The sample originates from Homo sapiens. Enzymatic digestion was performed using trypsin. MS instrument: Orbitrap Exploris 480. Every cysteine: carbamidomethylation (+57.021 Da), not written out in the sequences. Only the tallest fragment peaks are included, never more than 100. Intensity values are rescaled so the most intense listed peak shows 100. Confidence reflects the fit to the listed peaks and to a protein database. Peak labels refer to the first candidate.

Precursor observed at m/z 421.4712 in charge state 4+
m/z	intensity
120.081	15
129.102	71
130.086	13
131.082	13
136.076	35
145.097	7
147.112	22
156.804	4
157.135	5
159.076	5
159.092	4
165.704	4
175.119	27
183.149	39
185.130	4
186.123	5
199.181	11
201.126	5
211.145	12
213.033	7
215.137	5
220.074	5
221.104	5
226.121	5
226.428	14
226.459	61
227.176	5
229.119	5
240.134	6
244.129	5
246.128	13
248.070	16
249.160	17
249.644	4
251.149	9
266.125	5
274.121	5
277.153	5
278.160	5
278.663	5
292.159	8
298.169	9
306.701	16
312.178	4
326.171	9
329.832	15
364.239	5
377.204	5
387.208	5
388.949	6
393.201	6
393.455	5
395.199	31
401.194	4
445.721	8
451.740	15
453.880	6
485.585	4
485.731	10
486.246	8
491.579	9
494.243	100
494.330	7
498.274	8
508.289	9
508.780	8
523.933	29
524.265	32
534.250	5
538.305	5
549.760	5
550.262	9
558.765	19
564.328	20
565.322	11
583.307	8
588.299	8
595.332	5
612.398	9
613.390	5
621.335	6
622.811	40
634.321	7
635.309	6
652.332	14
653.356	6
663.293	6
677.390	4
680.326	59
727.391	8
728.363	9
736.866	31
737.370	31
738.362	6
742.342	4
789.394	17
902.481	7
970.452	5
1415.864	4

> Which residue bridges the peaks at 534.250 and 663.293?
gap=129.043; residue=glutamate (E); residue mass=129.043

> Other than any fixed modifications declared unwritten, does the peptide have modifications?
No reportable modification.

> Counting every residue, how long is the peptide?
14 residues long.

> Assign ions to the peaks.
y8²⁺ 494.243, y11²⁺ 680.326, y10²⁺ 622.811, a2 183.149, y13³⁺ M+1 524.265, y12²⁺ M+1 737.370, y12²⁺ 736.866, y13³⁺ 523.933, y1 175.119, y9²⁺ 558.765, y8³⁺ 329.832, b2 211.145, y8-NH3²⁺ 485.731, y12³⁺ 491.579, PLD internal 326.171, y12-NH3²⁺ 728.363, y7²⁺ 445.721, PLDKE internal 583.307, y13⁴⁺ 393.201, y5 663.293, y9-H2O²⁺ 549.760, y4 534.250, y8-NH3 970.452, y13⁴⁺ M+1 393.455, y6-H2O²⁺ 401.194

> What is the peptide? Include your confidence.
LPLDKEPARECAQR (prob. 0.99)